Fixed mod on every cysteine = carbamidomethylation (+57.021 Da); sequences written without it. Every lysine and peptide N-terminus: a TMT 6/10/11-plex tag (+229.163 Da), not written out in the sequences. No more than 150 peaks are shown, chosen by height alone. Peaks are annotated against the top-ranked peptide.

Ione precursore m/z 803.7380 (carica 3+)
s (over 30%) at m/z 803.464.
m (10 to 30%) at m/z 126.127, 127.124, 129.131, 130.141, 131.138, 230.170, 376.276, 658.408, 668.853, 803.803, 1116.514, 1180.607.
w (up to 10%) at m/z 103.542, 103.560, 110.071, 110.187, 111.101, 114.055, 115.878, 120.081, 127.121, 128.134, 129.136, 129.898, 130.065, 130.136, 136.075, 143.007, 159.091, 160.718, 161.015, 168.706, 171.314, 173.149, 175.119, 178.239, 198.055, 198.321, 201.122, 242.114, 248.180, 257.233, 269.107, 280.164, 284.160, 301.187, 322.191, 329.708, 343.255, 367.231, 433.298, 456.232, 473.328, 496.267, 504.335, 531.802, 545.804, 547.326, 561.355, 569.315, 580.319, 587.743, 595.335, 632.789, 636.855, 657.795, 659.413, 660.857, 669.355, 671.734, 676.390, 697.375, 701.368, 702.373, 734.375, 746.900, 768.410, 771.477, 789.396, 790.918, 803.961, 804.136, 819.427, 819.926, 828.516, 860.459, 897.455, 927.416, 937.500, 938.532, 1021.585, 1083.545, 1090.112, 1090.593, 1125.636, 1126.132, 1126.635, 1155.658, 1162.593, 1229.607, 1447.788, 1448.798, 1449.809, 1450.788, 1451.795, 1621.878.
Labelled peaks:
175.119: y1+
456.232: y4+
569.315: y5+
697.375: y6+
768.410: y7+
897.455: y8+
1083.545: y10+
1180.607: y11+
701.368: b5+
1116.514: b9+
1229.607: b10+
1162.593: y11-H2O+
284.160: PSV internal
110.071: imm H
159.091: imm W
230.170: cleaved tag
126.127: tag reporter
127.121: tag reporter
127.124: tag reporter
128.134: tag reporter
129.131: tag reporter
129.136: tag reporter
130.136: tag reporter
130.141: tag reporter
131.138: tag reporter
702.373: b5+ iso1
Possible identities: {"VDGAEWGGDLPSVEAQLGSHR": "very high"}
Matched intensity: 33%
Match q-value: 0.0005
Organism: Felis catus

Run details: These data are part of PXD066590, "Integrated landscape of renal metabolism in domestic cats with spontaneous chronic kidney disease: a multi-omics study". Sample origin: Felis catus. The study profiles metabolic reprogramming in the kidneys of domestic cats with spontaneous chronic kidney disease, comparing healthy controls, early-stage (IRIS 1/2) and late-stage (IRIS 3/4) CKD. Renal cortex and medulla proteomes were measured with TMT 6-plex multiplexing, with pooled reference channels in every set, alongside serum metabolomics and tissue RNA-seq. The sample: material: kidney medulla. The digesting enzyme was trypsin. The instrument was Orbitrap Fusion Lumos.